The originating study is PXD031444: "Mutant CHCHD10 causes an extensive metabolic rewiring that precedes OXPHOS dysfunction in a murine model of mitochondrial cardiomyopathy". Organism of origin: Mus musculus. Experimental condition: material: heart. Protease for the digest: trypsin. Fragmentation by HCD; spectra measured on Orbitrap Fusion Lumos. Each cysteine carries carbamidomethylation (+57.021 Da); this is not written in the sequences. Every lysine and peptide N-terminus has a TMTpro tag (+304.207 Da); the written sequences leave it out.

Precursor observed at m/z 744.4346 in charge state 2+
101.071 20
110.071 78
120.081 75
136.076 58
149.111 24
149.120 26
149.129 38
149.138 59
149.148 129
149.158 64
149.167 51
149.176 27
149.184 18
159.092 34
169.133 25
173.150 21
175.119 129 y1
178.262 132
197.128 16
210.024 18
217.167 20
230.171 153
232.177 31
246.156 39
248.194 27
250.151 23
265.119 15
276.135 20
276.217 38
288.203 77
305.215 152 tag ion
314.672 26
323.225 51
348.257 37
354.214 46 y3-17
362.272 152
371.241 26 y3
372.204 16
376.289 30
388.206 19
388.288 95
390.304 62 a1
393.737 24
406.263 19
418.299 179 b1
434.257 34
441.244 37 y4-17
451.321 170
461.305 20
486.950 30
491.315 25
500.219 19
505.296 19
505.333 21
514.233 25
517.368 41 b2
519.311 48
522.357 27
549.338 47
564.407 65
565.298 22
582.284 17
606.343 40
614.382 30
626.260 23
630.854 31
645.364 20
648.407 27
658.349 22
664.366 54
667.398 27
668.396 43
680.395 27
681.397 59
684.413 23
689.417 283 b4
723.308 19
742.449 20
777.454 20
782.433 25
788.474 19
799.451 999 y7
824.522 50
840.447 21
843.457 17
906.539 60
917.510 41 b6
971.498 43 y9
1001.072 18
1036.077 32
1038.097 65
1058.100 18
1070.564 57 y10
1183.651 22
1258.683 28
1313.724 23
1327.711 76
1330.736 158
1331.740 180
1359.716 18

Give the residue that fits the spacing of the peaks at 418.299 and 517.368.
They sit 99.069 apart, and that matches valine (V) (residue mass 99.068).

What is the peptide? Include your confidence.
1. LVGDPMISPVR - 99%

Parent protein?
D-aspartate oxidase (Ddo, Q922Z0), residues 190 to 200.

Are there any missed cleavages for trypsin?
No missed sites.

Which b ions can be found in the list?
b1, b2, b4 and b6.

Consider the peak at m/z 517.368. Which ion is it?
m/z 517.368 is identified as b2, representing the first 2 residues (LV), charge 1+.